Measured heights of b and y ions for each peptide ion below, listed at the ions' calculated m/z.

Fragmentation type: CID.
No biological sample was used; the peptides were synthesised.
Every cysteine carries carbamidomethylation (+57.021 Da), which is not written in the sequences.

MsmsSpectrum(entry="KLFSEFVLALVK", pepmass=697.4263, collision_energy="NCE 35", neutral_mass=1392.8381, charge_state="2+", mz=[242.186,246.181,359.265,376.703,389.255,395.265,426.237,430.302,476.287,482.779,503.303,518.297,543.386,574.839,576.837,605.329,624.374,633.379,642.455,752.398,789.523,851.466,918.566,964.550,1005.598,1035.587,1148.671,1152.666,1247.740,1265.750], intensity=[73,73,45,5,74,6,13,124,21,29,2,71,115,41,5,102,39,18,110,45,254,115,150,144,430,269,316,1000,264,594], label=["b2","y2","y3","b6^2+","b3","y7^2+","b7^2+","y4","b4","b8^2+","y9^2+","b9^2+","y5","b10^2+","y10^2+","b5","b11^2+","y11^2+","y6","b6","y7","b7","y8","b8","y9","b9","b10","y10","b11","y11"])

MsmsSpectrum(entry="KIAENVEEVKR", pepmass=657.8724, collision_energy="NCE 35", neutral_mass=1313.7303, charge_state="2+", mz=[242.186,303.214,313.223,328.192,380.222,402.282,437.243,442.266,457.235,501.764,531.325,537.283,556.309,593.825,660.367,759.436,784.420,873.479,913.463,1002.521,1012.531,1073.559,1140.626,1186.643], intensity=[28,52,34,6,12,169,53,87,2,44,254,503,21,820,42,218,91,523,114,319,138,1000,203,245], label=["b2","y2","b3","b6^2+","y6^2+","y3","y7^2+","b4","b8^2+","y8^2+","y4","y9^2+","b5","y10^2+","y5","y6","b7","y7","b8","y8","b9","y9","b10","y10"])

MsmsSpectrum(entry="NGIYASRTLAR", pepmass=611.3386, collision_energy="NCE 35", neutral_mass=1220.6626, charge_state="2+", mz=[172.072,175.119,246.156,285.156,352.214,359.240,387.733,432.222,448.219,460.288,469.264,519.256,524.283,525.806,554.317,606.288,616.389,703.421,762.389,774.458,863.437,937.521,976.521,1047.558,1050.605,1107.627], intensity=[13,193,92,576,46,223,146,104,126,451,290,191,290,452,519,33,24,343,253,152,168,284,197,1000,27,5], label=["b2","y1","y2","b3","y6^2+","y3","y7^2+","b8^2+","b4","y4","y8^2+","b5","b10^2+","y9^2+","y10^2+","b6","y5","y6","b7","y7","b8","y8","b9","b10","y9","y10"])

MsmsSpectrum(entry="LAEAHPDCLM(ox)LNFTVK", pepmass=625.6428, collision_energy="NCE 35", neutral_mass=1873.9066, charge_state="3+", mz=[185.128,246.181,247.652,310.164,314.171,347.229,361.216,367.677,385.208,434.733,447.692,491.276,494.297,504.234,522.267,571.291,577.752,608.340,619.320,634.294,677.331,691.316,721.424,734.347,745.860,764.850,781.379,815.374,845.900,864.908,868.460,881.419,894.377,981.544,1007.461,1141.574,1154.497,1256.601,1267.581,1353.654,1490.713,1528.692], intensity=[25,8,2,2,11,18,6,8,7,51,33,47,49,71,73,24,116,181,7,9,175,25,191,20,60,24,133,30,1000,20,141,346,48,12,40,5,16,1,1,10,1,1], label=["b2","y2","y4^2+","b6^2+","b3","y3","y6^2+","b7^2+","b4","y7^2+","b8^2+","y8^2+","y4","b9^2+","b5","y9^2+","b10^2+","y5","b6","b11^2+","y11^2+","b12^2+","y6","b7","y12^2+","b13^2+","y13^2+","b14^2+","y14^2+","b15^2+","y7","y15^2+","b8","y8","b9","y9","b10","y10","b11","y11","y12","b13"])

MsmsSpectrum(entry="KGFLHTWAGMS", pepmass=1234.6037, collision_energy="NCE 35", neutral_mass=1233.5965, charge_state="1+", mz=[365.149,446.276,551.228,583.335,652.276,684.383,789.335,870.462,902.419,941.499,998.521,1049.487,1106.509,1129.561], intensity=[1,6,6,93,4,78,60,177,34,285,179,23,122,1000], label=["y4","b4","y5","b5","y6","b6","y7","b7","y8","b8","b9","y9","y10","b10"])

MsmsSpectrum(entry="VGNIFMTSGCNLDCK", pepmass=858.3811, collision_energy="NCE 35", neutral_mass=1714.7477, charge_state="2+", mz=[271.140,307.143,384.224,422.170,477.194,527.718,531.293,535.254,593.238,649.297,662.333,666.773,723.315,763.381,780.336,808.847,809.328,850.413,866.349,907.434,953.382,1054.429,1067.465,1181.508,1185.470,1294.592,1332.538,1409.619,1445.622,1559.665,1569.649,1616.687], intensity=[79,183,126,182,1,9,138,86,1,143,181,26,36,91,84,50,207,372,522,85,812,1000,75,63,932,265,947,292,55,5,103,1], label=["b3","y2","b4","y3","y8^2+","y9^2+","b5","y4","y10^2+","y5","b6","y11^2+","y12^2+","b7","y13^2+","y14^2+","y6","b8","y7","b9","y8","y9","b10","b11","y10","b12","y11","b13","y12","y13","b14","y14"])

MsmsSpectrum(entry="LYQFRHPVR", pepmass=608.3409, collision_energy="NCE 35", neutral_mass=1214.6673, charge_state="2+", mz=[175.119,274.187,277.155,332.704,371.240,405.213,406.238,423.224,470.267,471.751,508.299,521.285,551.799,552.282,664.400,708.383,811.469,845.442,939.527,942.494,1041.563,1102.590], intensity=[194,23,65,24,318,105,128,35,120,66,693,165,104,130,34,470,49,402,23,21,1000,3], label=["y1","y2","b2","y5^2+","y3","b3","y6^2+","b6^2+","y7^2+","b7^2+","y4","b8^2+","y8^2+","b4","y5","b5","y6","b6","y7","b7","b8","y8"])

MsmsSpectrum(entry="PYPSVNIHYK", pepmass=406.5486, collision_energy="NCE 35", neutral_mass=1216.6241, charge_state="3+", mz=[147.113,155.592,224.121,261.123,280.663,310.176,337.685,358.176,387.219,430.735,445.208,447.235,454.735,479.261,536.267,544.277,560.319,560.793,658.320,674.362,771.404,773.430,860.462,908.462,957.515], intensity=[3,1,3,116,7,24,22,2,6,7,20,26,13,1000,6,11,51,51,15,21,2,12,9,1,1], label=["y1","y2^2+","y3^2+","b2","y4^2+","y2","y5^2+","b3","y6^2+","y7^2+","b4","y3","b8^2+","y8^2+","b9^2+","b5","y4","y9^2+","b6","y5","b7","y6","y7","b8","y8"])

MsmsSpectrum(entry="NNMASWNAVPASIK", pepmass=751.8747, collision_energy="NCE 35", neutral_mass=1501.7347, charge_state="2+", mz=[229.093,260.197,343.216,347.229,360.134,400.237,418.266,431.171,493.277,515.319,518.203,572.311,614.387,685.424,694.853,704.282,799.467,818.325,889.362,985.547,988.431,1072.579,1085.483,1143.616,1156.520,1243.552,1274.656,1356.636,1388.699], intensity=[24,14,15,30,80,5,10,62,4,1000,38,14,146,103,30,47,154,31,98,137,431,201,6,169,27,44,61,31,1], label=["b2","y2","y7^2+","y3","b3","y8^2+","y4","b4","y9^2+","y5","b5","y11^2+","y6","y7","y13^2+","b6","y8","b7","b8","y9","b9","y10","b10","y11","b11","b12","y12","b13","y13"])

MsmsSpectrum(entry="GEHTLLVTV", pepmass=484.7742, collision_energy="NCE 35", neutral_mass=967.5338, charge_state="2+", mz=[187.071,213.093,219.134,318.202,324.130,326.177,375.711,426.235,431.286,456.263,538.262,544.370,645.418,651.346,750.414,782.477,851.462,911.520], intensity=[25,20,84,54,10,19,119,1000,52,414,12,9,4,19,103,10,71,1], label=["b2","b4^2+","y2","y3","b3","b6^2+","b7^2+","b8^2+","y4","y8^2+","b5","y5","y6","b6","b7","y7","b8","y8"])